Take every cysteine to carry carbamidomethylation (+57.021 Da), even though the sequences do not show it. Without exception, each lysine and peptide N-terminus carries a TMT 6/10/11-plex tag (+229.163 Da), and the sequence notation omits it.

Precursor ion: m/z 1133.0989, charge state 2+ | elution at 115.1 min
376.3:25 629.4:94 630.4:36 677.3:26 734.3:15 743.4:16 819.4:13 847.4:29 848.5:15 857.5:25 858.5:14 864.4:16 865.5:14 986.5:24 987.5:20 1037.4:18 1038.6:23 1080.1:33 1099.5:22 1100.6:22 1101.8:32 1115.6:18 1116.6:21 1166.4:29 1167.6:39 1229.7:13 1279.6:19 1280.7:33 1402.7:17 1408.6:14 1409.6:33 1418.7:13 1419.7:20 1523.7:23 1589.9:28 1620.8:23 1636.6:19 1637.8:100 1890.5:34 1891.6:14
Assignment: GFNEGLW[Trp->Kynurenin]EIENNPGVK (confidence 90%)
Modified residues: oxidation to kynurenine on W7
Elemental formula: C96[13C]8H159N23[15N]2O31
Matched intensity: 43%
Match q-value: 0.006
Protein match: Hepatoma-derived growth factor-related protein 3 (Hdgfl3, Q9JMG7)
Position in protein: 80-95
Organism: Mus musculus
Order not fixed by the main ion series: G1-E4, P13-V15
Interpreted peaks:
376.3,y1
629.4,y4
630.4,y4 isotope
677.3,b4
734.3,b5
743.4,y5
819.4,a6
847.4,b6
848.5,b6 isotope
857.5,y6
858.5,y6 isotope
986.5,y7
1037.4,b7
1099.5,y8
1166.4,b8
1279.6,b9
1408.6,b10
1418.7,y10

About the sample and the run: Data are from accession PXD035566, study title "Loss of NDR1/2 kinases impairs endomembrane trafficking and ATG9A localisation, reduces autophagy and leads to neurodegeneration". Sample from Mus musculus. Sample conditions: strain: C57BL/6J background; material: hippocampus; time: postnatal day 20; extract: total proteome (phospho-enrichment flow-through), high-pH reversed-phase fraction; tmt mix: 5 control and 5 Ndr1/2 double knockout hippocampi; fraction: high-pH fraction 4. Proteins were cut into peptides with trypsin. Fragmentation by CID; spectra measured on Orbitrap Eclipse. Fragment m/z values are accurate only to about 0.5.